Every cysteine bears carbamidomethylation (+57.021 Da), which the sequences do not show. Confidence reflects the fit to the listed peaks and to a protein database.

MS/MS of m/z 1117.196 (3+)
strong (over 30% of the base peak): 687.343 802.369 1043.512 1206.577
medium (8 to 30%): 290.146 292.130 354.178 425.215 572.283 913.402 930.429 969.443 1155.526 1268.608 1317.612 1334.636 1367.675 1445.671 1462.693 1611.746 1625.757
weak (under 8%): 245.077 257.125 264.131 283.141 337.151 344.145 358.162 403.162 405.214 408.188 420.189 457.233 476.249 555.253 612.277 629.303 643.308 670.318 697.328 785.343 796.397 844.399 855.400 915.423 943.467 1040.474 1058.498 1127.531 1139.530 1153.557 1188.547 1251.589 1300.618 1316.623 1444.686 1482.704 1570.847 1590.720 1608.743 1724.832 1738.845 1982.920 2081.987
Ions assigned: [(290.146, "y2"), (476.249, "y4"), (687.343, "y6"), (802.369, "y7"), (930.429, "y8"), (1043.512, "y9"), (1206.577, "y10"), (1334.636, "y11"), (1462.693, "y12"), (1625.757, "y13"), (1738.845, "y14"), (1982.920, "y16"), (2081.987, "y17"), (283.141, "b3"), (354.178, "b4"), (425.215, "b5"), (572.283, "b6"), (629.303, "b7"), (969.443, "b10"), (1155.526, "b11"), (1268.608, "b12"), (1367.675, "b13"), (1482.704, "b14"), (1611.746, "b15"), (1724.832, "b16"), (670.318, "y6-17"), (785.343, "y7-17"), (913.402, "y8-17"), (1316.623, "y11-18"), (1317.612, "y11-17"), (1444.686, "y12-18"), (1445.671, "y12-17"), (1608.743, "y13-17"), (337.151, "b4-17"), (408.188, "b5-17"), (555.253, "b6-17"), (612.277, "b7-17"), (1251.589, "b12-17"), (1127.531, "a11"), (245.077, "int(DE)"), (257.125, "int(QQ)"), (292.130, "int(YQ)"), (344.145, "int(VDE)"), (358.162, "int(DEI)"), (405.214, "int(IYQ)"), (420.189, "int(YQQ)"), (457.233, "int(LVDE)")]
ID: NPAAAFGPNEWLVDEIYQQYLQDPNSVDR (99%)
Formula: C150H217N39O49; Cleavages seen: 21 of 28; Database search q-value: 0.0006; Source protein: Multifunctional 2-oxoglutarate metabolism enzyme (kgd, A0ABY3YYC2); Order not fixed by the main ion series: N1-A3, P8-E10, P24-N25, S26-V27, D28-R29

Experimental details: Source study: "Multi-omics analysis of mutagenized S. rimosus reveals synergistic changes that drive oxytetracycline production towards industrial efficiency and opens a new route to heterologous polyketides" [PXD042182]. The sample derives from Streptomyces rimosus subsp. rimosus. Experimental condition: material: cells. Cleavage enzyme: trypsin. Spectra were acquired on Q Exactive HF. The software merged each recognised isotope cluster into one peak at charge 1.